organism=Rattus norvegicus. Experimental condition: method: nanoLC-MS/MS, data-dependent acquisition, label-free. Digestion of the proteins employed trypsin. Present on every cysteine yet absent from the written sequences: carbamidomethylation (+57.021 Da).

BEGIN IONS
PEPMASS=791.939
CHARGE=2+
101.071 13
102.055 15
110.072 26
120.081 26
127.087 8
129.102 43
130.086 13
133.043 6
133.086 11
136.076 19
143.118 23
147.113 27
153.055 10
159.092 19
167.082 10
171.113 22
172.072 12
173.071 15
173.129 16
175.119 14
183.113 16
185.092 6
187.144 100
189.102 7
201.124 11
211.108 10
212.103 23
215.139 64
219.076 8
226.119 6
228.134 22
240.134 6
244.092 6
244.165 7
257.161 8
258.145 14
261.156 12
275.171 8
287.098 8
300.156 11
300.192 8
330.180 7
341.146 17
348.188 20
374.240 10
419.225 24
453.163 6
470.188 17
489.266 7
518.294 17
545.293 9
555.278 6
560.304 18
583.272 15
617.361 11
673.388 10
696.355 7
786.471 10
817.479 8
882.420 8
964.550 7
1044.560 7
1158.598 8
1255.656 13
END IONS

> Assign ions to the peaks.
y1 = 147.113 | y2 = 275.171 | y3 = 374.240 | y4 = 489.266 | y5 = 560.304 | y6 = 673.388 | y7 = 786.471 | y9 = 1044.560 | y10 = 1158.598 | y11 = 1255.656 | b2 = 215.139 | y1-H2O = 129.102 | y1-NH3 = 130.086 | y2-H2O = 257.161 | y2-NH3 = 258.145 | a2 = 187.144 | int(IAD) = 300.156 | int(PNE) = 341.146 | int(PNEE) = 470.188 | int(PNEEL) = 583.272 | int(PNEELI) = 696.355 | Q immonium = 101.071 | E immonium = 102.055

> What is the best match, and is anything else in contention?
1. TILPNEELIADVQK | 99%